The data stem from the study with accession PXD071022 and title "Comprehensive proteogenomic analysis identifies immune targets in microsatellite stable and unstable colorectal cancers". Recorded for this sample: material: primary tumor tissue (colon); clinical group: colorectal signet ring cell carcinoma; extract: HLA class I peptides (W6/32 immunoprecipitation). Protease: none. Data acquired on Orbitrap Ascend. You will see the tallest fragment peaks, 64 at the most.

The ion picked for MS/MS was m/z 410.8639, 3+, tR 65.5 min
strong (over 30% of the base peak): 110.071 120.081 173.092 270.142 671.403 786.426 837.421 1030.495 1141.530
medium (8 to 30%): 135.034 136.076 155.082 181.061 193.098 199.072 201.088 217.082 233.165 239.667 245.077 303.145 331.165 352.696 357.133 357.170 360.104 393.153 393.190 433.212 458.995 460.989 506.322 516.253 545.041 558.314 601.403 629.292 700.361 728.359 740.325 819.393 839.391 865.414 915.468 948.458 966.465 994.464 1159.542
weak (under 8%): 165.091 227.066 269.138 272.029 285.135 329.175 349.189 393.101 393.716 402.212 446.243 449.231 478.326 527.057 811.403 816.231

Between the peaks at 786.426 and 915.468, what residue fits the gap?
The peaks are 129.042 apart, matching glutamate (E) with residue mass 129.043.

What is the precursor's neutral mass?
Taking the proton mass 1.00728 off the m/z and then multiplying by 3 gives 1229.570 Da.

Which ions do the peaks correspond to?
110.071 (H immonium) | 120.081 (F immonium) | 173.092 (a2) | 201.088 (b2) | 217.082 (int. ED-CO) | 227.066 (int. ED-H2O) | 245.077 (int. ED) | 285.135 (y2-H2O) | 303.145 (y2) | 360.104 (int. DED) | 393.716 (y6^2+) | 402.212 (y3) | 449.231 (y7-H2O^2+) | 506.322 (int. LRVH) | 558.314 (y4) | 671.403 (y5) | 786.426 (y6) | 915.468 (y7) | 1030.495 (y8) | 1141.530 (y9-H2O) | 1159.542 (y9)

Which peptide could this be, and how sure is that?
AEDEDLRVHF, confident

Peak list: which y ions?
y2, y3, y4, y5, y6, y7, y8 and y9.

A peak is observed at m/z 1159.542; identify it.
Peak m/z 1159.542 -> y9: the last 9 residues (EDEDLRVHF), charge 1+.

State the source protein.
X-ray repair cross-complementing protein 6 (XRCC6, P12956), residues 224 to 233.

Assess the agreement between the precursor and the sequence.
The error is +1.8 ppm, given a calculated m/z of 410.8632.